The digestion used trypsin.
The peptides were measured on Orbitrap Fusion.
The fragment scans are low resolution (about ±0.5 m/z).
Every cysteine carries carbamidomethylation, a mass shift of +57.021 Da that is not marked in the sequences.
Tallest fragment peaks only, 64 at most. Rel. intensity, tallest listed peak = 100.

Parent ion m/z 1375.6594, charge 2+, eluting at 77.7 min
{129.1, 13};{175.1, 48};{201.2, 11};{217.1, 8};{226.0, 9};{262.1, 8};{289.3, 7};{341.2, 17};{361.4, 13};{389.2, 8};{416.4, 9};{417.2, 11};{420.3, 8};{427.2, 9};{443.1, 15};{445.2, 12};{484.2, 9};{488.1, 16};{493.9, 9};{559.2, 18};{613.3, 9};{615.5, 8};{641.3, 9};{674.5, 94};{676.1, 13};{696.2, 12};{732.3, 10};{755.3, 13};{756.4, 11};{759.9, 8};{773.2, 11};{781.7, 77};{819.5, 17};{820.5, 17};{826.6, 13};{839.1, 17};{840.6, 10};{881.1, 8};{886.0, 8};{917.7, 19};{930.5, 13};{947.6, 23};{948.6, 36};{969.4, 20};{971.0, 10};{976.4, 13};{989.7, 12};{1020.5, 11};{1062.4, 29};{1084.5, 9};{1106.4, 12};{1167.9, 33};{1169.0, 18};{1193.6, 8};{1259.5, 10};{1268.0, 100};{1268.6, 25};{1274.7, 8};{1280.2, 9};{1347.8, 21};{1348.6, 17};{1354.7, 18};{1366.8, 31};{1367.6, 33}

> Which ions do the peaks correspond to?
175.1 y1, 361.4 y3, 819.5 y7, 947.6 y8, 1062.4 y9, 1347.8 y11, 781.7 y13 2+, 839.1 y14 2+, 989.7 y17 2+, 1167.9 y21 2+, 1268.0 y23 2+, 217.1 b2, 417.2 b4, 488.1 b5, 559.2 b6, 773.2 b8, 445.2 y4-NH3, 930.5 y8-NH3, 755.3 b8-H2O, 969.4 b10-H2O, 389.2 a4, 1366.8 precursor-H2O 2+, 1367.6 precursor-NH3 2+, 1348.6 y11 isotope

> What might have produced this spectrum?
TDAEAATLITSDVDERDQPFITGER
Certainty: confident

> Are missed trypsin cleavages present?
1 (after R16).

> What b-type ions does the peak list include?
b2, b4, b5, b6 and b8.